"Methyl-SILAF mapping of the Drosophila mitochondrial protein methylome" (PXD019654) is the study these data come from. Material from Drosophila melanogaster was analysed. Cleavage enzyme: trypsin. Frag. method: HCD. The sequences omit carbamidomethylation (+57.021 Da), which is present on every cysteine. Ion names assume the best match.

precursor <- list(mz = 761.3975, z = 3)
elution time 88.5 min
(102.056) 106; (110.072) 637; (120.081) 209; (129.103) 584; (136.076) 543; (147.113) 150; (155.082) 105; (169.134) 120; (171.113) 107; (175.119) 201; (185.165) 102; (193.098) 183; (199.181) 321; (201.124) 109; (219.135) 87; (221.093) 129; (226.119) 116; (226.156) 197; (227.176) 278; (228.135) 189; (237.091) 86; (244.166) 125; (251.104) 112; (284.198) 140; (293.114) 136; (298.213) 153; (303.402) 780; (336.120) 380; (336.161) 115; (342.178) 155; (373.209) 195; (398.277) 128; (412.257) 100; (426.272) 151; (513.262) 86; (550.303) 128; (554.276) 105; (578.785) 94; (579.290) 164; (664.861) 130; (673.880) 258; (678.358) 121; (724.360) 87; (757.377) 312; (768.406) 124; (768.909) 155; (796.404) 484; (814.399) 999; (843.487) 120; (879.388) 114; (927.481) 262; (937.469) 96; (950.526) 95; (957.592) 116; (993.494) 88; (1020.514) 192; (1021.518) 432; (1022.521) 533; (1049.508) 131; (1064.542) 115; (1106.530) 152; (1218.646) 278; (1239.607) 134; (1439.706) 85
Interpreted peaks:
y1	175.119
y6	757.377
y7	814.399
y8	927.481
y9	1064.542
y12	1439.706
b2	227.176
b3	298.213
b8	843.487
b11	1218.646
b12^2	678.358
a2	199.181
GPA internal	226.119
imm(H)	110.072
imm(F)	120.081
imm(Y)	136.076
Proposed peptide: LLALGHHTPFMHIGPAHNYR (90%)
Modified residues: none
Monoisotopic mass: 2281.1691 Da
Share of listed intensity explained: 35%
Cleavages seen: 8 of 19
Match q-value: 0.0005
Observed mass: 2281.171 Da
Order not fixed by the main ion series: L4-T8, P9-M11, P15-Y19